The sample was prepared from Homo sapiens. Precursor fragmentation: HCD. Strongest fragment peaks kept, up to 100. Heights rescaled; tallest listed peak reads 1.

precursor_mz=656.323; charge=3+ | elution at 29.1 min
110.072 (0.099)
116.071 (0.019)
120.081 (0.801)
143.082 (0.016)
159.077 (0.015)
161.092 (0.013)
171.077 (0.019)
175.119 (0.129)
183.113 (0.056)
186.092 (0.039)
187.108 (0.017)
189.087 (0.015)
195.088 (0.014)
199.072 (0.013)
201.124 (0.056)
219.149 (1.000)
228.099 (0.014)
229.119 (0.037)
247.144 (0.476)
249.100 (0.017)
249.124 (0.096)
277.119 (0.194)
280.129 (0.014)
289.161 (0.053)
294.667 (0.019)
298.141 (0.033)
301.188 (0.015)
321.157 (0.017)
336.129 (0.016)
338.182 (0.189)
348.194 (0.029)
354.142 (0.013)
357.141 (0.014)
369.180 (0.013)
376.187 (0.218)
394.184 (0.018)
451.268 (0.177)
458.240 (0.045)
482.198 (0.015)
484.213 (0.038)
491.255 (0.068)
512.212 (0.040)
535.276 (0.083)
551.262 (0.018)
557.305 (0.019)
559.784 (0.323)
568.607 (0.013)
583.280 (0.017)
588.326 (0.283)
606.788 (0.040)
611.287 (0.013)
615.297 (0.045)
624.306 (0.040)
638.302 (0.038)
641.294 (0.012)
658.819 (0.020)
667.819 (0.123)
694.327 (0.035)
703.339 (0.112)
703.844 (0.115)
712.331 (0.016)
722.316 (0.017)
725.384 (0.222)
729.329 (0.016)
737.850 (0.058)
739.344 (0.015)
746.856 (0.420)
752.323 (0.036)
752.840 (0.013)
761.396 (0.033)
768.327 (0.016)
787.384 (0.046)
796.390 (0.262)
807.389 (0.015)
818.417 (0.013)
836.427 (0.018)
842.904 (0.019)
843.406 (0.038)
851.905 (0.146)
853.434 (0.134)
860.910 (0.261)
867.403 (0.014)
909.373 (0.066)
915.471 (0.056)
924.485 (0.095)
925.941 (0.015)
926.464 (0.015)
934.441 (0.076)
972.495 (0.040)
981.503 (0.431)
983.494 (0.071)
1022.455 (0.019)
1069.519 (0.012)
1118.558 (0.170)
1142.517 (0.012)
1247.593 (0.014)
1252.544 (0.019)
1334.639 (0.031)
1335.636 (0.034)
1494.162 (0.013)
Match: VFEVSASEHGAQHHIYR
P(correct): 0.99
Formula: C87H127N27O26
Theoretical neutral mass: 1965.9446 Da
Matched intensity: 82%
Source protein: Transcriptional enhancer factor TEF-3 (TEAD4, Q15561)
Peak labels: y1 = 175.119, y2 = 338.182, y3 = 451.268, y4 = 588.326, y4++ = 294.667, y5 = 725.384, y7 = 924.485, y8 = 981.503, y8++ = 491.255, y9 = 1118.558, y9++ = 559.784, y10 = 1247.593, y10++ = 624.306, y11 = 1334.639, y11++ = 667.819, y12++ = 703.339, y13++ = 746.856, y14++ = 796.390, y15++ = 860.910, y16++ = 934.441, b2 = 247.144, b3 = 376.187, y2-NH3 = 321.157, y10-H2O++ = 615.297, y11-H2O++ = 658.819, y13-H2O++ = 737.850, y14-H2O++ = 787.384, y15-H2O++ = 851.905, y16-NH3++ = 925.941, a2 = 219.149, a3 = 348.194, internal SA = 159.077, internal VS = 187.108, internal HG = 195.088, internal EV-CO = 201.124, internal EV = 229.119, internal FE-CO = 249.124, internal FE = 277.119, internal SEH-H2O = 336.129, internal SEH = 354.142, internal HGAQ = 394.184, imm H = 110.072, imm F = 120.081, y12++ iso1 = 703.844, y11 iso1 = 1335.636